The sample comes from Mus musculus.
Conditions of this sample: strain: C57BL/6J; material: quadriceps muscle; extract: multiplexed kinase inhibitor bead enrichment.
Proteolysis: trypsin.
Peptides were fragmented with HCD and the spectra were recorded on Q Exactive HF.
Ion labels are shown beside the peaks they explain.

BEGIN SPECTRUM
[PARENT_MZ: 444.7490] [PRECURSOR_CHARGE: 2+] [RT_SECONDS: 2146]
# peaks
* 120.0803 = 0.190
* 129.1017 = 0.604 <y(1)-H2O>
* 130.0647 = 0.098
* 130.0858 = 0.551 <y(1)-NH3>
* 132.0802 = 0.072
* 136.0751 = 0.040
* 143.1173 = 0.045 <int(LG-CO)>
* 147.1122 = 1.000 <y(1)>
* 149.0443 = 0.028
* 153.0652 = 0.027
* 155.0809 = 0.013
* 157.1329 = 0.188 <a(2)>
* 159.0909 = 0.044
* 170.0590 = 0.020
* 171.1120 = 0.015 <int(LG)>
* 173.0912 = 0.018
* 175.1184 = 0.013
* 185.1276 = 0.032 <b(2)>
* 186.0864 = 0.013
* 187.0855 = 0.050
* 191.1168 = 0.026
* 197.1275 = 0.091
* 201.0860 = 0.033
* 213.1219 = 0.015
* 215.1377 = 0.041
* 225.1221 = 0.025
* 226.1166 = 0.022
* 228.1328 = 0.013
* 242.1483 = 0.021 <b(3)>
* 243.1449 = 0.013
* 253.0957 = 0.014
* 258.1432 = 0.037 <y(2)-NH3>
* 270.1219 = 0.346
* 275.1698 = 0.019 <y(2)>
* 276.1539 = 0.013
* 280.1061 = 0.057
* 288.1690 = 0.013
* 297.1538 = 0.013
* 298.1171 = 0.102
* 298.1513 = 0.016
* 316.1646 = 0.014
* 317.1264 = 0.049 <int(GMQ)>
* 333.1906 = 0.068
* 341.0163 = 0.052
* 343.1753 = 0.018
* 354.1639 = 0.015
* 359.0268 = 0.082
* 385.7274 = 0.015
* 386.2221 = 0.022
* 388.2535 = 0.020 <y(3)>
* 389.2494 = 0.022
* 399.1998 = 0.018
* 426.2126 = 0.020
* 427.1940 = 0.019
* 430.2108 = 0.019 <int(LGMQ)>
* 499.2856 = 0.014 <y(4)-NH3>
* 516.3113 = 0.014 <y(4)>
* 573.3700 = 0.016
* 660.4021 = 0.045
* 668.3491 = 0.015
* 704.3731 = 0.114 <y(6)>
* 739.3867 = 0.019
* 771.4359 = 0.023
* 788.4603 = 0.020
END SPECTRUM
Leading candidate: ALGMQLQK [99%]
Mods: none; Calculated monoisotopic mass: 887.4899 Da; Explained intensity: 58%; Backbone bonds with an ion: 6 of 7; Specificity: one end was not made by the enzyme; Order not shown by the fragments: A1-L2